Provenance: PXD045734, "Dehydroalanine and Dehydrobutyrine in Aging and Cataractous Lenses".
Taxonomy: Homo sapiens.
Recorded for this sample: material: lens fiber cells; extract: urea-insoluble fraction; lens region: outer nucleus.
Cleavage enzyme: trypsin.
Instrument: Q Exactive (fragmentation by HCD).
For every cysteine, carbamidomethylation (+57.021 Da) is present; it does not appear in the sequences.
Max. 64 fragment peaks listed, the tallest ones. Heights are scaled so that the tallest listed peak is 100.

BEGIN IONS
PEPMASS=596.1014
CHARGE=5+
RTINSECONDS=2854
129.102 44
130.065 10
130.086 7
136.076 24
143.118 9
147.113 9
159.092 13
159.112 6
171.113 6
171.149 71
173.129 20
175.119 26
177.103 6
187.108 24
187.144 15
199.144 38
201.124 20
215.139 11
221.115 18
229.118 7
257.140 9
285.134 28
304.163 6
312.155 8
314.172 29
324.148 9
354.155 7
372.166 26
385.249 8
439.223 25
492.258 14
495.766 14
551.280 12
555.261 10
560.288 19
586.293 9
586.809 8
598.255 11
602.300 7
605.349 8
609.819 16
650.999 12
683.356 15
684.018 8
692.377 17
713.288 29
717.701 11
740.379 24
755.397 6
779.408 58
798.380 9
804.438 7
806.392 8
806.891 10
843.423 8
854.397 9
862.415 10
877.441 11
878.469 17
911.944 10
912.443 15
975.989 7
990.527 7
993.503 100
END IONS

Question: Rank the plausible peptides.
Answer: HFSPEDLTVKVQDDFVEIHGKHNER, 0.99

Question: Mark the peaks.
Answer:
175.12 y1
304.16 y2
555.26 y4
683.36 y5
740.38 y6
877.44 y7
439.22 y7^2+
990.53 y8
495.77 y8^2+
560.29 y9^2+
609.82 y10^2+
798.38 y13^2+
862.42 y14^2+
911.94 y15^2+
975.99 y16^2+
651.00 y16^3+
684.02 y17^3+
717.70 y18^3+
755.40 y19^3+
285.13 b2
372.17 b3
598.26 b5
713.29 b6
806.39 b14^2+
551.28 y9-H2O^2+
354.16 b3-H2O
257.14 a2
806.89 b14^2+ M+1
912.44 y15^2+ M+1
Probable second peptide in the scan: VVNVSSIMSVR (2+), giving b2 199.14, y4 492.26, y6 692.38, y7 779.41, y8 878.47